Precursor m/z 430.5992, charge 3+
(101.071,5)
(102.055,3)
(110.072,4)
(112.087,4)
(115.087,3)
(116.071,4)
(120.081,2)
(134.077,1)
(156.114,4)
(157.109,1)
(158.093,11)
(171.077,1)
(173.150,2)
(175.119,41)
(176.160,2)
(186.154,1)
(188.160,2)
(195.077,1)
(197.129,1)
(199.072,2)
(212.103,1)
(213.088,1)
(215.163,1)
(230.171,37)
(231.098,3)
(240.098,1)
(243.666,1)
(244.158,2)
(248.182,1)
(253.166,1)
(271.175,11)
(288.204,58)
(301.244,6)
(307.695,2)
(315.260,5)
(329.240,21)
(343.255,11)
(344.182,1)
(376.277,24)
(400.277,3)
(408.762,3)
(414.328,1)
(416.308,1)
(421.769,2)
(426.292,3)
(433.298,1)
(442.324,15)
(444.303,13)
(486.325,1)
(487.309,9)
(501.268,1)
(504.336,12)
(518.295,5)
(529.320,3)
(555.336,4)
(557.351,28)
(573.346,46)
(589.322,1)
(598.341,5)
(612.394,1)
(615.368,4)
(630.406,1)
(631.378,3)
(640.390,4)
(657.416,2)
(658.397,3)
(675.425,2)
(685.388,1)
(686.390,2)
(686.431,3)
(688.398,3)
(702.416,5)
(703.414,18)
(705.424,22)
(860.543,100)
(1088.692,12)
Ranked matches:
1. (+229.16)-VIDTQQK(+229.16) (very strong)
Mods: a TMT 6/10/11-plex tag on the N-terminus and a TMT 6/10/11-plex tag on K7; Chemical formula: C51[13C]8H102N12[15N]2O17; Monoisotopic mass: 1288.7756 Da; Error: +0.1 ppm; Explained intensity: 27%; From protein: Prefoldin subunit 1 (PFDN1, O60925); Location: 20-26; Species: Homo sapiens; Measured neutral mass: 1288.776 Da
Peaks accounted for:
immonium Q	101.07
cleaved tag	230.17
y2-NH3^2	244.16
a1	301.24
b1	329.24
y1	376.28
a2	414.33
b2	442.32
y2-H2O	486.33
y2-NH3	487.31
y2	504.34
b3	557.35
y3-NH3	615.37
a4	630.41
b4-H2O	640.39
b4	658.40

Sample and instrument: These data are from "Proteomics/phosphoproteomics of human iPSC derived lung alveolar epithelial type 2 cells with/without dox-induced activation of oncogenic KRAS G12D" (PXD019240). Sample: Homo sapiens. Enzyme used for proteolysis: trypsin. Instrument | Q Exactive HF-X. Where isotope peaks gave a fragment's charge, it was converted to its singly charged m/z.